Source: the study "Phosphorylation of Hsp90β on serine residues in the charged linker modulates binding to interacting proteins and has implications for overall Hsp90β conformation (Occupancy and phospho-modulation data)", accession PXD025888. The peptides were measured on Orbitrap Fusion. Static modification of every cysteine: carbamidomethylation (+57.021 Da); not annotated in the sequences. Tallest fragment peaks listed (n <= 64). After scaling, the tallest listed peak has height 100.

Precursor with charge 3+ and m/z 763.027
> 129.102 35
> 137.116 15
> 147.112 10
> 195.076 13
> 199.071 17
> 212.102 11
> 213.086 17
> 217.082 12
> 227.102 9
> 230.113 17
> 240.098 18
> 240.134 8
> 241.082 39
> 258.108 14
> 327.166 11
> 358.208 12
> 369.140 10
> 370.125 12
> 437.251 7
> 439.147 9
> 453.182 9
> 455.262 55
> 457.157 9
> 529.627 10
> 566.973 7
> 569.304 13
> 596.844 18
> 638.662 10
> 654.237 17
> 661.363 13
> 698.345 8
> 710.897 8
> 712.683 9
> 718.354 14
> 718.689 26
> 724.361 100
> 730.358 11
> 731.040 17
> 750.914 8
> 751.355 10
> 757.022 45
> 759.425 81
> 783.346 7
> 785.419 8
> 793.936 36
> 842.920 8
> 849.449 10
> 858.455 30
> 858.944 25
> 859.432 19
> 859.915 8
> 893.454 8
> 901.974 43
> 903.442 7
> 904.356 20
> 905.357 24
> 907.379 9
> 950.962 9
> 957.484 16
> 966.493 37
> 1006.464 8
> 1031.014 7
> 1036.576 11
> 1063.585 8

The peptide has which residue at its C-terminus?
Lysine (K).

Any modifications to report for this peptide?
Yes (phosphorylation on S6).

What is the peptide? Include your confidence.
QEESES[+79.9663]PVERPLKENPPNK
Est. probability: 0.99

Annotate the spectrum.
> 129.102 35 [y_1-H2O]
> 137.116 15 [unknown]
> 147.112 10 [y_1]
> 195.076 13 [unknown]
> 199.071 17 [ES-H2O internal]
> 212.102 11 [NP internal]
> 213.086 17 [unknown]
> 217.082 12 [ES internal]
> 227.102 9 [unknown]
> 230.113 17 [a_2]
> 240.098 18 [b_2-H2O]
> 240.134 8 [unknown]
> 241.082 39 [b_2-NH3]
> 258.108 14 [b_2]
> 327.166 11 [unknown]
> 358.208 12 [y_3]
> 369.140 10 [b_3-H2O]
> 370.125 12 [b_3-NH3]
> 437.251 7 [y_4-H2O]
> 439.147 9 [unknown]
> 453.182 9 [unknown]
> 455.262 55 [y_4]
> 457.157 9 [b_4-NH3]
> 529.627 10 [unknown]
> 566.973 7 [unknown]
> 569.304 13 [y_5]
> 596.844 18 [y_10(2+)]
> 638.662 10 [unknown]
> 654.237 17 [unknown]
> 661.363 13 [y_11(2+)]
> 698.345 8 [y_6]
> 710.897 8 [y_12(2+)]
> 712.683 9 [unknown]
> 718.354 14 [unknown]
> 718.689 26 [unknown]
> 724.361 100 [unknown]
> 730.358 11 [precursor-H3PO4(3+)]
> 731.040 17 [unknown]
> 750.914 8 [y_13-NH3(2+)]
> 751.355 10 [unknown]
> 757.022 45 [precursor-H2O(3+)]
> 759.425 81 [y_13(2+)]
> 783.346 7 [unknown]
> 785.419 8 [unknown]
> 793.936 36 [y_14-H3PO4(2+)]
> 842.920 8 [y_14(2+)]
> 849.449 10 [unknown]
> 858.455 30 [y_15-H3PO4(2+)]
> 858.944 25 [y_15-H3PO4(2+) M+1]
> 859.432 19 [y_15-H3PO4(2+) M+2]
> 859.915 8 [unknown]
> 893.454 8 [unknown]
> 901.974 43 [y_16-H3PO4(2+)]
> 903.442 7 [unknown]
> 904.356 20 [unknown]
> 905.357 24 [unknown]
> 907.379 9 [unknown]
> 950.962 9 [y_16(2+)]
> 957.484 16 [unknown]
> 966.493 37 [y_17-H3PO4(2+)]
> 1006.464 8 [unknown]
> 1031.014 7 [y_18-H3PO4(2+)]
> 1036.576 11 [y_9]
> 1063.585 8 [unknown]

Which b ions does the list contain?
b2.

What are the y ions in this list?
y1, y3, y4, y5, y6, y9, y10, y11, y12, y13, y14 and y16.

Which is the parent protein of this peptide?
SRSF protein kinase 1 (SRPK1, Q96SB4), residues 306 to 324.

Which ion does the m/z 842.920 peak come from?
m/z: 842.920 | Ion: y_14(2+) | Description: the last 14 residues (SPVERPLKENPPNK), charge 2+